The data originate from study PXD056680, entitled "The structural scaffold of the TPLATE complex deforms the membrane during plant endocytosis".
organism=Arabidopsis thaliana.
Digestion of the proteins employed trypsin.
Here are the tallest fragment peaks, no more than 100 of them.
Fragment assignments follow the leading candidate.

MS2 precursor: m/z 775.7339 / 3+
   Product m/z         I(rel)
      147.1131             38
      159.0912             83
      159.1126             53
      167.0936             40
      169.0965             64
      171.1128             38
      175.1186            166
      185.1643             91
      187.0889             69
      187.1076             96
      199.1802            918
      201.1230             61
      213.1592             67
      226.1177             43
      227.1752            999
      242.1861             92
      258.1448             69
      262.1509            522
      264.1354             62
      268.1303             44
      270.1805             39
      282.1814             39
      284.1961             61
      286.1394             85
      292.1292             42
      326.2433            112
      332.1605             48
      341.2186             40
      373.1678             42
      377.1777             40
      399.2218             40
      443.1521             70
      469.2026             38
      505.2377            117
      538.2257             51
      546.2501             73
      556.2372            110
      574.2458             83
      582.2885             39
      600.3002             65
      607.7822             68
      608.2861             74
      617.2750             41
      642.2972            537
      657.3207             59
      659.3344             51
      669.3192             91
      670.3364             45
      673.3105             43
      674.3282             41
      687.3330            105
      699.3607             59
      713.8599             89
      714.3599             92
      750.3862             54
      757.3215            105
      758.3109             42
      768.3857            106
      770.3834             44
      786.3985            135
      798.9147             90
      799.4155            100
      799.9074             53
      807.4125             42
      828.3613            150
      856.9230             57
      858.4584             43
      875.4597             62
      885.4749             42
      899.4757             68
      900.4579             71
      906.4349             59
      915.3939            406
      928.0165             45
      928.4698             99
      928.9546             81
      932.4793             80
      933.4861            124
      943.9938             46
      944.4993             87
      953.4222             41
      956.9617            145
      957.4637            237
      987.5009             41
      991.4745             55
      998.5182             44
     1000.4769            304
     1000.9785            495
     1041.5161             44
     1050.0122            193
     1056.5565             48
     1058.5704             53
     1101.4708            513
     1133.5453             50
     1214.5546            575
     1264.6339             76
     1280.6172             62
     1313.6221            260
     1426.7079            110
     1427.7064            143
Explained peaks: 175.1186 [y1], 262.1509 [y2], 377.1777 [y3], 505.2377 [y5], 642.2972 [y6], 757.3215 [y7], 828.3613 [y8], 915.3939 [y9], 1101.4708 [y10], 1214.5546 [y11], 607.7822 [y11^2], 1313.6221 [y12], 657.3207 [y12^2], 1426.7079 [y13], 713.8599 [y13^2], 798.9147 [y15^2], 956.9617 [y19^2], 1000.4769 [y20^2], 1050.0122 [y21^2], 227.1752 [b2], 326.2433 [b3], 786.3985 [b9], 899.4757 [b10], 991.4745 [y20-H2O^2], 768.3857 [b9-H2O], 199.1802 [a2], 159.1126 [int VS-CO], 169.0965 [int VS-H2O], 171.1128 [int GL], 185.1643 [int LV-CO], 187.1076 [int VS], 213.1592 [int LV], 284.1961 [int GLL], 286.1394 [int DGL], 399.2218 [int DGLL], 159.0912 [immonium W], 608.2861 [y11^2 isotope], 714.3599 [y13^2 isotope], 799.4155 [y15^2 isotope], 957.4637 [y19^2 isotope], 1000.9785 [y20^2 isotope], 1427.7064 [y13 isotope]
Peptide: LLVSGGSDGLLVLWSADHGADSR
Est. probability: 99%
Modifications: none
Elemental formula: C101H161N29O34
Theoretical neutral mass: 2324.1761 Da
Error: +1.6 ppm
Share of listed intensity explained: 72%
Order not shown by the fragments: G5-D8, G19-A20